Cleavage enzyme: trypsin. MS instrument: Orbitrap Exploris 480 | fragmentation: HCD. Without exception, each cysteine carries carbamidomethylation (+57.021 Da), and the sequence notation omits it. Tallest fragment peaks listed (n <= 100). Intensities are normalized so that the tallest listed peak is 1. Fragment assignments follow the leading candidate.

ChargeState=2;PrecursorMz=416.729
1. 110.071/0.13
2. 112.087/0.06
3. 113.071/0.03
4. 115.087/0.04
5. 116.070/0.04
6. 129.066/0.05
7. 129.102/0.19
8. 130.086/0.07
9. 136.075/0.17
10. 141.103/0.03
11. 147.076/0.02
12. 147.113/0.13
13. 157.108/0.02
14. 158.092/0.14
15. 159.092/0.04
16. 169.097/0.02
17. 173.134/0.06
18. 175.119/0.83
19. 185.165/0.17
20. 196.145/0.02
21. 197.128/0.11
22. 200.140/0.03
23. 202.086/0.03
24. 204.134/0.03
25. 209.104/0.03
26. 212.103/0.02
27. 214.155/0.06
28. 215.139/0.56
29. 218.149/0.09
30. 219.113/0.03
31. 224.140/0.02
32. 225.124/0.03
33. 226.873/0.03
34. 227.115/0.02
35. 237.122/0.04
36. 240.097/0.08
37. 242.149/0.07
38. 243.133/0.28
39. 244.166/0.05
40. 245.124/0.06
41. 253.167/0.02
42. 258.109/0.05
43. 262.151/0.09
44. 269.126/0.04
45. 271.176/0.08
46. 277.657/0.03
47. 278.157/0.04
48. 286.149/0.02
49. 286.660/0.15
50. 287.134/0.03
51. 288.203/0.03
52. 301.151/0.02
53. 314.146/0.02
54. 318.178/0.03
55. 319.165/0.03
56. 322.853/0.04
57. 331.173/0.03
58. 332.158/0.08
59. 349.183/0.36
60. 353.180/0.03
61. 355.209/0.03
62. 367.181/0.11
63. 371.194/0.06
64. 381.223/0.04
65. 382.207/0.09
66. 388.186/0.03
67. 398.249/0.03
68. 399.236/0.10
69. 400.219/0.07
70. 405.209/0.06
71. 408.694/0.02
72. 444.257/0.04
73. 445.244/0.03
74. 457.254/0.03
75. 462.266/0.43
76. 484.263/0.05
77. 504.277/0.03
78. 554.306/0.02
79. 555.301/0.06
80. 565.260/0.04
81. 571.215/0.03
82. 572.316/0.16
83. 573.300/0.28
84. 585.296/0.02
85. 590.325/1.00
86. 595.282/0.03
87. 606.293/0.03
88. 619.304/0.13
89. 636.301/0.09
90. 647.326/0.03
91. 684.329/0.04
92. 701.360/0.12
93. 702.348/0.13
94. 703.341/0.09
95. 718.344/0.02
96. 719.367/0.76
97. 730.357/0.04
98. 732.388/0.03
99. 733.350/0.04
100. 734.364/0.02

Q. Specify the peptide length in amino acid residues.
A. It has 7 residues.

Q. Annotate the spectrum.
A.
- 175.119: y1
- 262.151: y2
- 349.183: y3
- 462.266: y4
- 590.325: y5
- 719.367: y6
- 243.133: b2
- 371.194: b3
- 157.108: y1-H2O
- 158.092: y1-NH3
- 245.124: y2-NH3
- 331.173: y3-H2O
- 332.158: y3-NH3
- 444.257: y4-H2O
- 445.244: y4-NH3
- 572.316: y5-H2O
- 573.300: y5-NH3
- 286.660: y5-H2O²⁺
- 701.360: y6-H2O
- 702.348: y6-NH3
- 225.124: b2-H2O
- 353.180: b3-H2O
- 215.139: a2
- 214.155: internal QL-CO
- 240.097: internal EQ-H2O
- 242.149: internal QL
- 258.109: internal EQ
- 112.087: Imm-R-NH3

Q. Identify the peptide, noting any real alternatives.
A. IEQLSSR
Match confidence: 0.99

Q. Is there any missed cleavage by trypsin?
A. None.